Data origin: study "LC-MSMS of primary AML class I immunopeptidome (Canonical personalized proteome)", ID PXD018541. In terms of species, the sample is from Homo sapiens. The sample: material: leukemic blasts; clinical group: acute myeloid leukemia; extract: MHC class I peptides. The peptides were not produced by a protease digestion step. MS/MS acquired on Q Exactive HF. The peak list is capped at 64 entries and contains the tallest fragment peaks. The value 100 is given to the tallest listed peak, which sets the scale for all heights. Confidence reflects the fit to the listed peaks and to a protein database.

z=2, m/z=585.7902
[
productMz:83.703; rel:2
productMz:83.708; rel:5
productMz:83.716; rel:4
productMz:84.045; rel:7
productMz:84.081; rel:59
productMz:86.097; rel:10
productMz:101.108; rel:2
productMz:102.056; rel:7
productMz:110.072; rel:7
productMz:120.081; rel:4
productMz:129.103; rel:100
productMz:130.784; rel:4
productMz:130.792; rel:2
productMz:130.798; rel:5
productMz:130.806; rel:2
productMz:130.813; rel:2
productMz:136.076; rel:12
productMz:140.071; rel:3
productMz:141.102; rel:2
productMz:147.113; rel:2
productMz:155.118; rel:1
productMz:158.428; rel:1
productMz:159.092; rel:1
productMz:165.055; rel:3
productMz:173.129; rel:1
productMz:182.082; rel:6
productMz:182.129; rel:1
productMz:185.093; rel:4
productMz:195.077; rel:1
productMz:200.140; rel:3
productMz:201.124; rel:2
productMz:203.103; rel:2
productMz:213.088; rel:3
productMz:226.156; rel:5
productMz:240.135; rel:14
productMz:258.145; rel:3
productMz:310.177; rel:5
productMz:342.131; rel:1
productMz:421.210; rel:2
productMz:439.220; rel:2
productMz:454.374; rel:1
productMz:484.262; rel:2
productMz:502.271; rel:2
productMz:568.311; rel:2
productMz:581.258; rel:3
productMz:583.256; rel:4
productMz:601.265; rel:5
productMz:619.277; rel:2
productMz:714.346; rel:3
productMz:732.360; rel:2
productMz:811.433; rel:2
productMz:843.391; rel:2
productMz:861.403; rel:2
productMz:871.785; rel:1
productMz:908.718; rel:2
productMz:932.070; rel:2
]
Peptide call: ETEKMIEKY
Estimated confidence: strong, 90%
Modifications: none; Elemental formula: C51H83N11O18S; Calculated mass: 1169.5638 Da; Error: +1.7 ppm; Explained intensity: 40%; Cleavages seen: 5 of 8; Order taken from the database: E1-E3, K4-M5
Assignments: 84.045 (immonium E-H2O); 84.081 (immonium K-NH3); 86.097 (immonium L/I); 101.108 (immonium K); 102.056 (a1); 136.076 (immonium Y); 182.082 (y1); 203.103 (a2); 213.088 (b2-H2O); 310.177 (y2); 342.131 (b3-H2O); 421.210 (y3-H2O); 439.220 (y3); 601.265 (b5-H2O); 619.277 (b5); 714.346 (b6-H2O); 732.360 (b6); 811.433 (y6); 843.391 (b7-H2O); 861.403 (b7)